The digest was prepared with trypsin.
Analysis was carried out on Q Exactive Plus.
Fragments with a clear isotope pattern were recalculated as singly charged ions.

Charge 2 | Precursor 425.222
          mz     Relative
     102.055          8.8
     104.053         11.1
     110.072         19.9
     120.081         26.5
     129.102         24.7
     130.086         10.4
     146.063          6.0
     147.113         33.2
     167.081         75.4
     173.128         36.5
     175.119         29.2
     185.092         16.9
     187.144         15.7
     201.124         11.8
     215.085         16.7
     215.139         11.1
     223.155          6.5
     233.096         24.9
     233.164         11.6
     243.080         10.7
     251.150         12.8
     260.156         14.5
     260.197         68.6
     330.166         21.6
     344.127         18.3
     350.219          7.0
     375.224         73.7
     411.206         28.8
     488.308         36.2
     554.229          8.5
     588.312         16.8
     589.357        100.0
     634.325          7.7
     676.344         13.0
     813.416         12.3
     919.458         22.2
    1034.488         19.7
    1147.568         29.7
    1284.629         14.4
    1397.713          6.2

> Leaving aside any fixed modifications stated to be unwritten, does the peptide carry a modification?
Negative.

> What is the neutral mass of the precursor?
Applying (m/z − 1.00728) × 2 yields 848.429 Da.

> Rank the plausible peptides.
EMTLDLK (0.99)

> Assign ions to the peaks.
a1+ 102.055
imm. M 104.053
y1-H2O+ 129.102
y1-NH3+ 130.086
y1+ 147.113
internal-TL-CO 187.144
internal-TL 215.139
a2+ 233.096
b2-H2O+ 243.080
y2+ 260.197
internal-TLD 330.166
b3-H2O+ 344.127
y3+ 375.224
y4+ 488.308
y5+ 589.357

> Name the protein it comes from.
Transport and Golgi organization protein 1 homolog (MIA3, Q5JRA6), residues 270 to 276.

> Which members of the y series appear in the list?
y1, y2, y3, y4 and y5.

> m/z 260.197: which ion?
The ion observed at m/z 260.197 is y2+. It represents the last 2 residues (LK), charge 1+.

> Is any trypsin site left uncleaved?
Missed cleavages: none.